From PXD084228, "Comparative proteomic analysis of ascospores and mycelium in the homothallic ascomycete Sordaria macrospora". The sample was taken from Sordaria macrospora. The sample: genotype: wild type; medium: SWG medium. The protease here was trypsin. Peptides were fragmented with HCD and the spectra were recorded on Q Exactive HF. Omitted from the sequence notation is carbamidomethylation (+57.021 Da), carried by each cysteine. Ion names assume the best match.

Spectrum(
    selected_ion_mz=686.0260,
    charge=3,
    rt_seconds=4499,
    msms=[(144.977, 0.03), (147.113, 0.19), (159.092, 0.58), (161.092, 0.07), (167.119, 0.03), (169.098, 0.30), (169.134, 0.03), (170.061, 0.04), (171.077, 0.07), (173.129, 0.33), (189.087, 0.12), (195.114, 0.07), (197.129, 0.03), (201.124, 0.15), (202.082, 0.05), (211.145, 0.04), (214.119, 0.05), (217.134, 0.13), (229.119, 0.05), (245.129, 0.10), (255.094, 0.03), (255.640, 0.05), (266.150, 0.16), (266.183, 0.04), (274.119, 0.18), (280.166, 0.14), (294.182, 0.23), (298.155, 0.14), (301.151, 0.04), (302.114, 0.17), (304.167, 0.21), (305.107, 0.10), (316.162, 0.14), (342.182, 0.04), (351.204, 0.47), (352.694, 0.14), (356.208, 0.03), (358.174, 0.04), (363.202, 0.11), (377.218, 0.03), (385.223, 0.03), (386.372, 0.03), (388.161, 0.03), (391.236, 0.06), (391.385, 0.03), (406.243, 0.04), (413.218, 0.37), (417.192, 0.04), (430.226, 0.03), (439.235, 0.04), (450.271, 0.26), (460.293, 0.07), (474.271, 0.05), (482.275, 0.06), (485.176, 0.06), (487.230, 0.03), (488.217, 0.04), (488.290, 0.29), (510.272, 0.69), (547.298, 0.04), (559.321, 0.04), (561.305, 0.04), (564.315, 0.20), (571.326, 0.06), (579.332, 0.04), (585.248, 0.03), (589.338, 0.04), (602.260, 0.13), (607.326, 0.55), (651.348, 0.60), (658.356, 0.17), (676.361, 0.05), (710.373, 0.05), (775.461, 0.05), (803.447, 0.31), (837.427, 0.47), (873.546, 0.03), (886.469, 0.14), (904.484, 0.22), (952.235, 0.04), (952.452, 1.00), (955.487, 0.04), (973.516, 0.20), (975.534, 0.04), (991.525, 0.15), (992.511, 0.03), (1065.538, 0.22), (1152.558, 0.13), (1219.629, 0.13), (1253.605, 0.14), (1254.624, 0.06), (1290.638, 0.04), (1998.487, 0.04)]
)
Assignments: 147.113: y(1), 159.092: immonium W, 161.092: internal-TS-CO, 167.119: internal-PP-CO, 169.098: b(2), 169.134: internal-PV-CO, 171.077: internal-TS-H2O, 173.129: internal-VT-CO, 189.087: internal-TS, 195.114: internal-PP, 197.129: internal-PV, 201.124: internal-VT, 202.082: internal-SN, 214.119: internal-NV, 217.134: internal-PF-CO, 229.119: internal-ID, 245.129: internal-PF, 274.119: internal-WS, 294.182: y(2), 298.155: b(3)-H2O, 301.151: internal-SNV, 302.114: internal-DW, 304.167: internal-VGF, 316.162: b(3), 342.182: internal-PFP, 351.204: y(3), 358.174: internal-SNVG, 385.223: a(4), 388.161: internal-WSN, 391.236: internal-PPPV, 413.218: b(4), 439.235: internal-PFPP, 450.271: y(4), 482.275: a(5), 487.230: internal-WSNV, 488.290: internal-PPPPV, 510.272: b(5), 564.315: y(5), 579.332: a(6), 589.338: internal-PPPPVT, 607.326: b(6), 651.348: y(6), 803.447: b(8), 837.427: y(7), 952.452: y(8), 973.516: b(10)-H2O, 991.525: b(10), 1065.538: y(9), 1219.629: b(12), 1253.605: y(11)
Candidate sequences:
- APFPPPPVTSIDWSNVGFK (85%)
- PAFPPPPVTSIDWSNVGFK (15%)
These differ by one swap of neighbours.
PTMs: none
Theoretical neutral mass: 2055.0466 Da
Bonds covered: 15 of 18
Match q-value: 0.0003
Protein match: Branched-chain amino acid aminotransferase (SMACR_01473, A0A8S8ZVB6)
Position in protein: 2-20
Order taken from the database: A1-P2, P7-V8, T9-S10